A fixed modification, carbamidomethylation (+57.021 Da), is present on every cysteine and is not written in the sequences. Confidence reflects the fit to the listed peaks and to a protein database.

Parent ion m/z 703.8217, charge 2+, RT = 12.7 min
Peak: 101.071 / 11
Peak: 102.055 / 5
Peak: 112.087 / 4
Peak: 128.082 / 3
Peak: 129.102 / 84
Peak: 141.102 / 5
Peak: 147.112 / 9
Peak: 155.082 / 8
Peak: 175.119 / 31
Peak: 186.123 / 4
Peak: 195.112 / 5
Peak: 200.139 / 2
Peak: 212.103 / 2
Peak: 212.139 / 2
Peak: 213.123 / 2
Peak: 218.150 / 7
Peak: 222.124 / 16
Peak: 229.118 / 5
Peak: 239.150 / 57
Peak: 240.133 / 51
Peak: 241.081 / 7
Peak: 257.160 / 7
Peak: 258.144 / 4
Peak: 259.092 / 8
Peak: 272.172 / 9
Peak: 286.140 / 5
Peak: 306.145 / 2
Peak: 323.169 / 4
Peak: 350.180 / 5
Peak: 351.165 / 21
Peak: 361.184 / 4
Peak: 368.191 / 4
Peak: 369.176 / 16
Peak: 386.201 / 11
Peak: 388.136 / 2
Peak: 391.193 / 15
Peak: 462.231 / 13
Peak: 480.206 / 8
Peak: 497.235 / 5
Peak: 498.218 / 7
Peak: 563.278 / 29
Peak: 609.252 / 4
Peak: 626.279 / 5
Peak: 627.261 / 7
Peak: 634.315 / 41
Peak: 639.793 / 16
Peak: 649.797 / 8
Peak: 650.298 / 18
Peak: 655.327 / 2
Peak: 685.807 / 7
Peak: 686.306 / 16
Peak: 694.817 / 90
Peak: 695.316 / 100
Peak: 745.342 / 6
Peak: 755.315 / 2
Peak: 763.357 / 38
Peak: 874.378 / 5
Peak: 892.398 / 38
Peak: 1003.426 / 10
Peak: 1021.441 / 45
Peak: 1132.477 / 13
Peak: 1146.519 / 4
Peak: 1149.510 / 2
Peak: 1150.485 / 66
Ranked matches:
1. QKEEEEATASER, probability 99%
Chemical formula: C55H91N17O26; Calculated monoisotopic mass: 1405.6321 Da; Error: -2.3 ppm; Explained intensity: 73%; Species: Homo sapiens; Stretches of unproven order: S10-E11
Explained peaks: 175.119 y1, 391.193 y3, 462.231 y4, 563.278 y5, 634.315 y6, 763.357 y7, 892.398 y8, 1021.441 y9, 1150.485 y10, 639.793 y11(2+), 257.160 b2, 386.201 b3, 745.342 y7-H2O, 1003.426 y9-H2O, 1132.477 y10-H2O, 239.150 b2-H2O, 240.133 b2-NH3, 368.191 b3-H2O, 369.176 b3-NH3, 497.235 b4-H2O, 498.218 b4-NH3, 626.279 b5-H2O, 627.261 b5-NH3, 755.315 b6-H2O, 101.071 a1, 694.817 precursor-H2O(2+), 695.316 precursor-NH3(2+), 241.081 internal-EE-H2O, 258.144 internal-KE, 259.092 internal-EE, 388.136 internal-EEE, 102.055 immonium E, 112.087 immonium R-NH3

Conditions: Sampled organism(s): Homo sapiens. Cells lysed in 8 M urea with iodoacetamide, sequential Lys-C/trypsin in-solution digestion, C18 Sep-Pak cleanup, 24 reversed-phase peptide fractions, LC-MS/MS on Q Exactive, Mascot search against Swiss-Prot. Conditions of this sample: run type: fraction series; strain: HCCLM3; material: cells; health: hepatocellular carcinoma; method: Q Exactive, data-dependent LC-MS/MS. Fragmentation = HCD.